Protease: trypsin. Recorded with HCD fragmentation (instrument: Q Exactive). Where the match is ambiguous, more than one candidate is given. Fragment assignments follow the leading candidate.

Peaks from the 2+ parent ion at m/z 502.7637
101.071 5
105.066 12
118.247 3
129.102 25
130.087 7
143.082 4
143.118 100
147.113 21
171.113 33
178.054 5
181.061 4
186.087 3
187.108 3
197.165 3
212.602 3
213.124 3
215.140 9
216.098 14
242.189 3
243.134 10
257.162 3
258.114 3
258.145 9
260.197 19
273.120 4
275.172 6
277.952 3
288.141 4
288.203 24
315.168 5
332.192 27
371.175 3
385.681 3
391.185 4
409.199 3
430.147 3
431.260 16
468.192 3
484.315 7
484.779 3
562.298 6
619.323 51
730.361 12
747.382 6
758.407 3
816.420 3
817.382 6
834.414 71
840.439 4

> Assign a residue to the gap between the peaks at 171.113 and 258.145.
Observed difference: 87.032. Matching residue: serine (S). Residue mass: 87.032.

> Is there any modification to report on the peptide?
No, none.

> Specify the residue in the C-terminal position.
Lysine, symbol K.

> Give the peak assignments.
y1 +K at 147.113 | y2 +Q at 275.172 | y3 +G at 332.192 | y4 +V at 431.260 | y5 +M at 562.298 | y6 +G at 619.323 | y7 +Q at 747.382 | y8 +S at 834.414 | b2 +AV at 171.113 | b3 +S at 258.145 | b8 at 730.361 | y1-H2O at 129.102 | y1-NH3 at 130.087 | y2-H2O at 257.162 | y3-NH3 at 315.168 | y8-NH3 at 817.382 | y8-NH3++ at 409.199 | a2 at 143.118 | internal-QG at 186.087 | internal-VS at 187.108 | internal-SQ at 216.098 | internal-SQG at 273.120 | immonium Q at 101.071

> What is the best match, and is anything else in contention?
AVSQGMVGQK, 0.99